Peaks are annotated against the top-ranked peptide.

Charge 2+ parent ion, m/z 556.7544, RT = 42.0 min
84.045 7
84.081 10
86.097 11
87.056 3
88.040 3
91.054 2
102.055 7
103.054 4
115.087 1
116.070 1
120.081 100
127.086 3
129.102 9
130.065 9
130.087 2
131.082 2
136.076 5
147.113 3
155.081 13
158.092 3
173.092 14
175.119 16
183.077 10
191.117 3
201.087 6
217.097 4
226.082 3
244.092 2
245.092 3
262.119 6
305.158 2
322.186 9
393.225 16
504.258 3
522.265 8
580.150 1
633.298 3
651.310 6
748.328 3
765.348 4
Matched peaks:
- 84.045: imm. E-H2O
- 87.056: imm. N
- 102.055: a1
- 120.081: imm. F
- 158.092: y1-NH3
- 173.092: a2
- 175.119: y1
- 183.077: b2-H2O
- 201.087: b2
- 226.082: internal NE-H2O
- 244.092: internal NE
- 262.119: internal FN
- 305.158: y2-NH3
- 322.186: y2
- 393.225: y3
- 504.258: y4-H2O
- 522.265: y4
- 633.298: y5-H2O
- 651.310: y5
- 748.328: y6-NH3
- 765.348: y6
Candidates, best first:
1. EAFNEEAFR - 99%
Monoisotopic mass: 1111.4934 Da
Precursor error: +0.7 ppm
Matched intensity: 72%
Cleavages seen: 7 of 8
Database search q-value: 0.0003
From protein: DUF1027 domain-containing protein (BG04_1972, A0A0B6A8M9)
Position in protein: 17-25
Species: Priestia megaterium
Residues whose order the peaks leave open: E1-A2

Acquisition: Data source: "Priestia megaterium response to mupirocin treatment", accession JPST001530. Organism(s): Priestia megaterium NBRC 15308 = ATCC 14581. Sample details: strain: NBRC 15308 (ATCC 14581). The enzyme used for digestion was trypsin. Source instrument: Q Exactive.